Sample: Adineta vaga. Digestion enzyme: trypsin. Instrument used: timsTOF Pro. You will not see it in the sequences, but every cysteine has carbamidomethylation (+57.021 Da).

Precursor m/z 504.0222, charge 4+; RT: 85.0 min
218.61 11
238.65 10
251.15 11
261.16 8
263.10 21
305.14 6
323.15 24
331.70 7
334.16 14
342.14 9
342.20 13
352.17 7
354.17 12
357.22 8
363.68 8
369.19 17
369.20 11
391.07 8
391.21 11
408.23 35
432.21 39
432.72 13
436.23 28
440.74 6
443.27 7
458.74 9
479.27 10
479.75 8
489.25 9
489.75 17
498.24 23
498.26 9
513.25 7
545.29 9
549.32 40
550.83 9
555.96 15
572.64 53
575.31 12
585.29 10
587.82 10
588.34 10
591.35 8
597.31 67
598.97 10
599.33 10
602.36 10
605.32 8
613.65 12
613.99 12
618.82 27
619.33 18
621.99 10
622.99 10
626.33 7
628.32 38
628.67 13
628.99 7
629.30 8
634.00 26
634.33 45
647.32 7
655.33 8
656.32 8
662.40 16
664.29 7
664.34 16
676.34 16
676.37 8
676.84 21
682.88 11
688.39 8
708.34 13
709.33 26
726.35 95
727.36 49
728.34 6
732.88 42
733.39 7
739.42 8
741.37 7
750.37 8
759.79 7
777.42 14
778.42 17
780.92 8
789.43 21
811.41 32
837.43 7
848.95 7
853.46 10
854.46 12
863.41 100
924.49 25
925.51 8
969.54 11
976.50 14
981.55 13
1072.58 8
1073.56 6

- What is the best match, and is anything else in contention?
  IANHILDFILHEVEHGR (confidence 0.99)

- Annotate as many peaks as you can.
  863.41 [y7], 726.35 [y6], 597.31 [y5], 634.33 [y16+++ iso1], 732.88 [y12++], 549.32 [b5], 432.21 [y7++], 408.23 [a4], 436.23 [b4], 618.82 [y10++], 709.33 [y6-NH3], 634.00 [y16+++], 924.49 [b8], 323.15 [internal-ANH], 498.24 [y4], 263.10 [internal-DF], 789.43 [y13++], 676.84 [y11++ iso1], 662.40 [b6], 676.34 [y11++], 777.42 [b7], 976.50 [y8], 708.34 [y6-H2O], 342.20 [internal-ILD], 613.65 [b16+++], 251.15 [internal-HI], 369.20 [y3], 545.29 [y9++], 363.68 [y6++], 780.92 [y13-NH3++], 261.16 [internal-FI], 479.75 [y8-H2O++], 331.70 [b6++], 848.95 [y14-H2O++], 352.17 [y3-NH3]

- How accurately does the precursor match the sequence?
  Expected m/z 504.0221; deviation +0.2 ppm.